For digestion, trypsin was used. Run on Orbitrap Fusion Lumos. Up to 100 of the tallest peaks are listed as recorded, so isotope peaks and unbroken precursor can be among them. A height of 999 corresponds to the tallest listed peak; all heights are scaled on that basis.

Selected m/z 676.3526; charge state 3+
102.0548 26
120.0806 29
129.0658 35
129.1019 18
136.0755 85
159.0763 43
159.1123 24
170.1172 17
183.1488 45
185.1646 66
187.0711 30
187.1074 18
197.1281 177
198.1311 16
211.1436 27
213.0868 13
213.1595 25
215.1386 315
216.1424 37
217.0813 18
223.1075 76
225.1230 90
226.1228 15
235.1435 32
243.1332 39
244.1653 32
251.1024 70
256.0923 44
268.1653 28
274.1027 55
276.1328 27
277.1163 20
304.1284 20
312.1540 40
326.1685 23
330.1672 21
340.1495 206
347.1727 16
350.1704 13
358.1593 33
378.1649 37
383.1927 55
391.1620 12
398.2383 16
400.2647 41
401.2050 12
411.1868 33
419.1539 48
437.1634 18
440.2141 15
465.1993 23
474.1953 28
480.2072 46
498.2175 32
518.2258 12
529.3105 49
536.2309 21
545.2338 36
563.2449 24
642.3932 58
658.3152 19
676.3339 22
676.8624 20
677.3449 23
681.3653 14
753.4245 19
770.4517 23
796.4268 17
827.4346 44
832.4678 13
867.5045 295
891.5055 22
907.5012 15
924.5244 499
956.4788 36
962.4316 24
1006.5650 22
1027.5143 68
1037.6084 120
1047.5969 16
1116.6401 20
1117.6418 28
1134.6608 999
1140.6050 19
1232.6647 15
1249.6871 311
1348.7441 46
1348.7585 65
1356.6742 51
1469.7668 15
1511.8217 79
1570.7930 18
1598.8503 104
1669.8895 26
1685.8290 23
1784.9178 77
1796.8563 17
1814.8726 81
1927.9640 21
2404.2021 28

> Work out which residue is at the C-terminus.
That is lysine (K).

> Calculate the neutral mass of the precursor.
The m/z less the proton mass (1.00728), all multiplied by 3, is 2026.036 Da.

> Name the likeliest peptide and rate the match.
  EIDASYVDPLGPQIERPK: high

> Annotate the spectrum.
1134.6608 (y10), 924.5244 (y8), 215.1386 (a2), 1249.6871 (y11), 867.5045 (y7), 340.1495 (b3-H2O), 1037.6084 (y9), 1598.8503 (y14), 225.1230 (b2-H2O), 136.0755 (Imm-Y), 1511.8217 (y13), 1784.9178 (y16), 223.1075 (internal SY-CO), 251.1024 (internal SY), 1348.7585 (y12), 642.3932 (y5), 383.1927 (internal DPLG), 274.1027 (internal DAS), 529.3105 (y4), 183.1488 (internal PL-CO), 256.0923 (internal DAS-H2O), 159.0763 (internal AS), 400.2647 (y3), 312.1540 (internal VDP), 243.1332 (b2), 378.1649 (internal YVD), 216.1424 (a2 M+1), 411.1868 (b4-H2O), 358.1593 (b3), 498.2175 (b5-H2O), 244.1653 (y2), 187.0711 (internal DA), 268.1653 (internal PLG), 1117.6418 (y10-NH3), 211.1436 (internal PL), 1669.8895 (y15), 102.0548 (a1), 465.1993 (internal SYVD), 326.1685 (internal DPL), 770.4517 (y6), 330.1672 (a3), 753.4245 (y6-NH3), 437.1634 (internal DASY), 129.1019 (y1-H2O), 1232.6647 (y11-NH3), 907.5012 (y8-NH3), 213.0868 (internal DP), 350.1704 (internal SYV)

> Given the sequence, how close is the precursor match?
The error is -0.6 ppm, given a calculated m/z of 676.3530.

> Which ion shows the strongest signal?
m/z 1134.6608 represents y10, namely the last 10 residues (PLGPQIERPK), charge 1+.